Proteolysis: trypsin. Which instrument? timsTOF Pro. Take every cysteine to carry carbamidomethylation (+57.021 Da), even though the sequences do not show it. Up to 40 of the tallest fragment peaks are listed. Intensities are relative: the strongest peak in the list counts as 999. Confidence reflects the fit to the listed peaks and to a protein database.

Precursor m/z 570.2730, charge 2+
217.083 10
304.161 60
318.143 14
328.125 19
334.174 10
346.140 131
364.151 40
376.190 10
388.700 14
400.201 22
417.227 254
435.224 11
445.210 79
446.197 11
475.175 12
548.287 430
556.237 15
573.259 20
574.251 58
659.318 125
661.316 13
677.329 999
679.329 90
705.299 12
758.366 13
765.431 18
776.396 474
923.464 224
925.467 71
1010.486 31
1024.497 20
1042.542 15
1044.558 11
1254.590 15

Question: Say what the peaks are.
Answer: [(304.161, "y2 +ER"), (548.287, "y4 +MI"), (677.329, "y5 +E"), (776.396, "y6 +V"), (388.700, "y6^2+"), (923.464, "y7 +F"), (1010.486, "y8 +S"), (217.083, "b2 +ES"), (364.151, "b3 +F"), (659.318, "y5-18"), (346.140, "b3-18"), (445.210, "b4-18"), (574.251, "b5-18"), (705.299, "b6-18"), (334.174, "int. SFV")]

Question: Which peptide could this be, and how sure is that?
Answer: ESFVEMIER (99%)